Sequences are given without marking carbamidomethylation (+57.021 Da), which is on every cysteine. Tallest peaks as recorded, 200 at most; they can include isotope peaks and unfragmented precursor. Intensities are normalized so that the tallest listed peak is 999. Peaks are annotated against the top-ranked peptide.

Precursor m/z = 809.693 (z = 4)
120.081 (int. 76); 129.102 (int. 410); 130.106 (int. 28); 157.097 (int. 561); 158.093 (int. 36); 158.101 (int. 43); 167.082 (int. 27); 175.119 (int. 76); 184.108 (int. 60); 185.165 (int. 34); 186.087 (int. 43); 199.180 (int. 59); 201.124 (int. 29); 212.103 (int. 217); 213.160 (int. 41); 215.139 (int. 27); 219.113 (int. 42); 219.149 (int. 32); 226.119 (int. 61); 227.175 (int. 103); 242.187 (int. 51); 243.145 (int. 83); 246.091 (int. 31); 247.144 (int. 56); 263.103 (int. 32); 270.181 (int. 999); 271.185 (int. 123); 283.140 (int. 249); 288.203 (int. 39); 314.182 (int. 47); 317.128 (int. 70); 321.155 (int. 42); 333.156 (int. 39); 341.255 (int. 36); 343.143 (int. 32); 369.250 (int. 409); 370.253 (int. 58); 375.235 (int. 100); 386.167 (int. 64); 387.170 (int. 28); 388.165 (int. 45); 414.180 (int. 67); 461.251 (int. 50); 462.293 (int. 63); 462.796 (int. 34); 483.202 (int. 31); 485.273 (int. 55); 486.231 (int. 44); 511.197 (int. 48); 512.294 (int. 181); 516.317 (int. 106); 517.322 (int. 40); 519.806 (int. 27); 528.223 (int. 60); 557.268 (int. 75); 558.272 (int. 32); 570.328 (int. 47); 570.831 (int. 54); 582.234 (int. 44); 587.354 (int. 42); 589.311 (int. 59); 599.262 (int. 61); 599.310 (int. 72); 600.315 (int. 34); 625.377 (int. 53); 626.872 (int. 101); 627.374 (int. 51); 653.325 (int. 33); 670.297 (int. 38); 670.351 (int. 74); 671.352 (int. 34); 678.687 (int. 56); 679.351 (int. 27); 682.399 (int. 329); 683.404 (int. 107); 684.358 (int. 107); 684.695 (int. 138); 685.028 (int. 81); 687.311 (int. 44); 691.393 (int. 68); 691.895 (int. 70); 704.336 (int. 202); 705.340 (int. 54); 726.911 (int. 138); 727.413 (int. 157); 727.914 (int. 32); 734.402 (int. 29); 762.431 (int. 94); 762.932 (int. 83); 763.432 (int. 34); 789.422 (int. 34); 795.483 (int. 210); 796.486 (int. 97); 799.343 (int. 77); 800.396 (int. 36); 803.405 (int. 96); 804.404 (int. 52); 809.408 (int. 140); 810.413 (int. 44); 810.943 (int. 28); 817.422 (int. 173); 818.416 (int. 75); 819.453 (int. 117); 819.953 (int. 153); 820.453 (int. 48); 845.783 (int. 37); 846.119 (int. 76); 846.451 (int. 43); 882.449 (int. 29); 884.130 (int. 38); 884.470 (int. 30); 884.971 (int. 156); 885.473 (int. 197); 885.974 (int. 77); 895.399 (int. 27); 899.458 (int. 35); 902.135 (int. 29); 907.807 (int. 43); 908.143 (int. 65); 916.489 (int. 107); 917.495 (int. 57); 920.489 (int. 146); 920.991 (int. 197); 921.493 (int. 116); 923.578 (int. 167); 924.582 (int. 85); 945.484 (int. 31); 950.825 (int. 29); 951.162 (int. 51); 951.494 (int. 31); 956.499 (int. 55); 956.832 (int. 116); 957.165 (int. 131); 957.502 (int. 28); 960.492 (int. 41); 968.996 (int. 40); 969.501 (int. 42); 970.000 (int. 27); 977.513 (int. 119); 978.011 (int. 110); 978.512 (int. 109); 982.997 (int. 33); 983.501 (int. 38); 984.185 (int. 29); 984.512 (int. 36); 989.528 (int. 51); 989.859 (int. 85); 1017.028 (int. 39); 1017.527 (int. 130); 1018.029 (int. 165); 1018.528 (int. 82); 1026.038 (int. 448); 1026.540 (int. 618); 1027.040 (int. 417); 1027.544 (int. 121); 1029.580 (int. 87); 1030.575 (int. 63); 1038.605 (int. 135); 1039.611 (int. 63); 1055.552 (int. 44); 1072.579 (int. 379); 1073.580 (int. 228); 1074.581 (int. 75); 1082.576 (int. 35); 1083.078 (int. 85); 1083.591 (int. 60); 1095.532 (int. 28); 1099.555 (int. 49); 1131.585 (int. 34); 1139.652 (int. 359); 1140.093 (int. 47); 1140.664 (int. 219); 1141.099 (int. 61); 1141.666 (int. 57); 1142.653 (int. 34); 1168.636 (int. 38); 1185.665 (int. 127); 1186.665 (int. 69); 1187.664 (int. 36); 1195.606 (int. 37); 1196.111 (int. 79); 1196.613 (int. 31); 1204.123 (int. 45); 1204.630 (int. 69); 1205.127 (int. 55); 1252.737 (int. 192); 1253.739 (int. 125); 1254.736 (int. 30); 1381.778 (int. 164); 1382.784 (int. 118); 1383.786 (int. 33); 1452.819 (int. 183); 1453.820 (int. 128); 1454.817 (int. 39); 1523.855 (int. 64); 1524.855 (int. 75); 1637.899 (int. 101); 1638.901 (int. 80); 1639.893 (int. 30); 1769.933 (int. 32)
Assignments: 175.119 [y1], 288.203 [y2], 375.235 [y3], 512.294 [y4], 625.377 [y5], 682.399 [y6], 795.483 [y7], 923.578 [y8], 462.293 [y8(2+)], 1038.605 [y9], 519.806 [y9(2+)], 1139.652 [y10], 570.328 [y10(2+)], 1252.737 [y11], 626.872 [y11(2+)], 1381.778 [y12], 691.393 [y12(2+)], 1452.819 [y13], 726.911 [y13(2+)], 1523.855 [y14], 762.431 [y14(2+)], 1637.899 [y15], 819.453 [y15(2+)], 884.971 [y16(2+)], 920.489 [y17(2+)], 977.513 [y18(2+)], 1026.038 [y19(2+)], 684.358 [y19(3+)], 1082.576 [y20(2+)], 1140.093 [y21(2+)], 1204.123 [y22(2+)], 845.783 [y23(3+)], 956.499 [y26(3+)], 989.528 [y27(3+)], 157.097 [b1], 270.181 [b2], 369.250 [b3], 516.317 [b4], 587.354 [b5], 1072.579 [b9], 1185.665 [b10], 734.402 [b13(2+)], 158.093 [y1-NH3], 968.996 [y18-NH3(2+)], 1017.028 [y19-H2O(2+)], 1017.527 [y19-NH3(2+)], 1131.585 [y21-NH3(2+)], 1195.606 [y22-NH3(2+)], 1055.552 [b9-NH3], 1168.636 [b10-NH3], 129.102 [a1], 242.187 [a2], 341.255 [a3], 184.108 [int. PN-CO], 185.165 [int. LV-CO], 186.087 [int. AN], 201.124 [int. SL], 212.103 [int. PN], 213.160 [int. LV], 215.139 [int. IT], 219.113 [int. FA], 219.149 [int. VF-CO], 243.145 [int. NK], 246.091 [int. MN], 247.144 [int. VF], 283.140 [int. PNA], 314.182 [int. ANK], 317.128 [int. NAM], 333.156 [int. FAN], 386.167 [int. NAAE], 388.165 [int. AMNA], 414.180 [int. PNAM], 461.251 [int. FANK], 485.273 [int. KQDL], 486.231 [int. NKQD], 528.223 [int. PNAMN], 599.262 [int. PNAMNA], 120.081 [F immonium], 130.106 [a1+i], 158.101 [b1+i], 271.185 [b2+i], 370.253 [b3+i], 387.170 [int. NAAE+i], 462.796 [y8(2+)+i], 517.322 [b4+i], 570.831 [y10(2+)+i], 627.374 [y11(2+)+i], 683.404 [y6+i], 684.695 [y19(3+)+i], 685.028 [y19(3+)+2i], 691.895 [y12(2+)+i], 727.413 [y13(2+)+i], 727.914 [y13(2+)+2i], 762.932 [y14(2+)+i], 763.432 [y14(2+)+2i], 796.486 [y7+i], 819.953 [y15(2+)+i], 820.453 [y15(2+)+2i], 846.119 [y23(3+)+i], 846.451 [y23(3+)+2i], 885.473 [y16(2+)+i], 885.974 [y16(2+)+2i], 920.991 [y17(2+)+i], 921.493 [y17(2+)+2i], 924.582 [y8+i], 956.832 [y26(3+)+i], 957.165 [y26(3+)+2i], 957.502 [y26(3+)+3i], 969.501 [y18-NH3(2+)+i], 970.000 [y18-NH3(2+)+2i], 978.011 [y18(2+)+i], 978.512 [y18(2+)+2i], 989.859 [y27(3+)+i], 1018.029 [y19-NH3(2+)+i], 1018.528 [y19-NH3(2+)+2i], 1026.540 [y19(2+)+i], 1027.040 [y19(2+)+2i], 1027.544 [y19(2+)+3i], 1039.611 [y9+i], 1073.580 [b9+i], 1074.581 [b9+2i], 1083.078 [y20(2+)+i], 1140.664 [y10+i], 1141.666 [y10+2i], 1186.665 [b10+i], 1187.664 [b10+2i], 1196.111 [y22-NH3(2+)+i], 1196.613 [y22-NH3(2+)+2i], 1204.630 [y22(2+)+i], 1205.127 [y22(2+)+2i], 1253.739 [y11+i], 1254.736 [y11+2i], 1382.784 [y12+i], 1383.786 [y12+2i], 1453.820 [y13+i], 1454.817 [y13+2i], 1524.855 [y14+i], 1638.901 [y15+i], 1639.893 [y15+2i]
Top hit: (+43.01)-LLVFANKQDLPNAMNAAEITDKLGLHSLR
Estimated probability: 99%
Lower-ranked matches: none close
Modifications: carbamylation on the N-terminus; Calculated monoisotopic mass: 3234.7183 Da; Precursor neutral mass: 3234.743 Da; Order not shown by the fragments: none

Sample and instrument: Species sampled: Homo sapiens. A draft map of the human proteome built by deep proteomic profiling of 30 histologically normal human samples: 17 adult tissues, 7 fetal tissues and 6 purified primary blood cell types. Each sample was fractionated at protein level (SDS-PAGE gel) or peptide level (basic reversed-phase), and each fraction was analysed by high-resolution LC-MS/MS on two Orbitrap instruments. Experimental condition: clinical group: histologically normal; time: adult; material: natural killer cells; extract: basic reversed-phase peptide fractionation; method: basic reversed-phase fractionation, LTQ Orbitrap Elite; fraction: 04. The fragments were produced by HCD.